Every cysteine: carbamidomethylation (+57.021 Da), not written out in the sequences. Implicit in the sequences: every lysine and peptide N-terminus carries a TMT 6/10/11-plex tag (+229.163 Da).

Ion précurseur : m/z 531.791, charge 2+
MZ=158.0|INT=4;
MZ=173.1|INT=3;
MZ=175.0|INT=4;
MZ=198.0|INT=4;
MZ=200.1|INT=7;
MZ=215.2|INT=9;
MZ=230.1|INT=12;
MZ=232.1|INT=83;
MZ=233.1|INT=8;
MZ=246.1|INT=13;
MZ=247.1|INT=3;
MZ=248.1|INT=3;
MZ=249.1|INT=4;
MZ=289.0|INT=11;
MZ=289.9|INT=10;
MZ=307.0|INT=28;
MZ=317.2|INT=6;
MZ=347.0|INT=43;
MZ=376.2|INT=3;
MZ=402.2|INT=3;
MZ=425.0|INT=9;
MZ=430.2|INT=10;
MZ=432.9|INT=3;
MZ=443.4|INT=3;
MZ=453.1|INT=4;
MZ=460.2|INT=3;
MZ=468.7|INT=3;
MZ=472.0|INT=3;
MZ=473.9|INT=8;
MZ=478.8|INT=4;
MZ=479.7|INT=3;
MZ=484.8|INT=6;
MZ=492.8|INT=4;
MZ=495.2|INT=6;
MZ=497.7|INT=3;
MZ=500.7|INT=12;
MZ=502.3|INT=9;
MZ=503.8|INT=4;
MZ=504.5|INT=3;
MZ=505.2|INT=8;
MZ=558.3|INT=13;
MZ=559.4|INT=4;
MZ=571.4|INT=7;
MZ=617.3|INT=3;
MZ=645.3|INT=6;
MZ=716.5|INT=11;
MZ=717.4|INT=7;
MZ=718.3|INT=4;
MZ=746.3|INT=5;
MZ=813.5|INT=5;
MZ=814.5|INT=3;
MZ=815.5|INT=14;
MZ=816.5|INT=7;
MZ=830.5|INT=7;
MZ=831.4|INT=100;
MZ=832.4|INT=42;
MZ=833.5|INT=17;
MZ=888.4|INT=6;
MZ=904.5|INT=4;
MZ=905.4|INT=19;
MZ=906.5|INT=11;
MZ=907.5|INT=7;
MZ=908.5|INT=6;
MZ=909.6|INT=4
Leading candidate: SLQSADGR
Confidence in the match: secure, 99%
Runners-up: none
Mods: only the fixed ones | Formula: C40[13C]4H76N13[15N]O16 | Theoretical neutral mass: 1061.5668 Da | Stretches of unproven order: none
Interpreted peaks: y1 +R (175.0) | y2 +G (232.1) | y3 +D (347.0) | y5 +SA (505.2) | y7 +LQ (746.3) | b1 +S (317.2) | b2 +L (430.2) | b3 +Q (558.3) | b4 +S (645.3) | b5 +A (716.5) | b6 +D (831.4) | b7 +G (888.4) | b6-H2O (813.5) | a2 (402.2) | a4 (617.3) | b3 M+1 (559.4) | b6 M+1 (832.4)

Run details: Organism of origin: Pelagomonas calceolata. Sample conditions: strain: CCMP1756; material: cells; medium: Aquil synthetic seawater; mixed conditions: iron replete, deplete and resupply at high and low light, day and night, plus pooled reference; fraction: 3. The protease used was trypsin. Acquisition: CID on LTQ Orbitrap Velos. Fragment masses are of low resolution, good to about 0.5 m/z.